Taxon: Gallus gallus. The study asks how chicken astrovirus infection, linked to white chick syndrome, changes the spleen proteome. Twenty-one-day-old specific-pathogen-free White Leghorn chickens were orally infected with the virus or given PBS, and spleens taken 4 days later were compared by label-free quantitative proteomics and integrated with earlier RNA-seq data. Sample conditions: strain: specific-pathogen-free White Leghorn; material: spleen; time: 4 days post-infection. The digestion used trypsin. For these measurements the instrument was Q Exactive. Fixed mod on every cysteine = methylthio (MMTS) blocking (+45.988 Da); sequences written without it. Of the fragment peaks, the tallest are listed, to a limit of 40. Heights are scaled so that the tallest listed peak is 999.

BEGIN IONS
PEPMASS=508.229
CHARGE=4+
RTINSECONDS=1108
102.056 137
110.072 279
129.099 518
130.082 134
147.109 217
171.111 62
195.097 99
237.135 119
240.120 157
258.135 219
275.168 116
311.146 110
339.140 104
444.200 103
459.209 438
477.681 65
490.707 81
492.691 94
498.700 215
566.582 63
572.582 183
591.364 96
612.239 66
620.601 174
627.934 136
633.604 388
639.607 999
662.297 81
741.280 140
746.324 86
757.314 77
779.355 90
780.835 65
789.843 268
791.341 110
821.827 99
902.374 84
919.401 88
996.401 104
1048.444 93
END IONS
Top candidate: IGSGHSDAEKEQEEEEQK [99%]
PTMs: none
Molecular formula: C81H128N24O37
Matched intensity: 43%
Backbone bonds with an ion: 10 of 17
Source protein: Pinin (PNN, E1C2F2)
Precursor neutral mass: 2028.887 Da
Order not shown by the fragments: S3-G4, D7-K10, Q17-K18
Annotated peaks:
y2 275.168
y5 662.297
y6 791.341
y7 919.401
y8 1048.444
y12 2+ 746.324
y13 2+ 789.843
y14 3+ 572.582
y16 3+ 620.601
y17 3+ 639.607
b2 171.111
y7-NH3 902.374
y13-H2O 2+ 780.835
int(GSGH) 339.140
immonium E 102.056
immonium H 110.072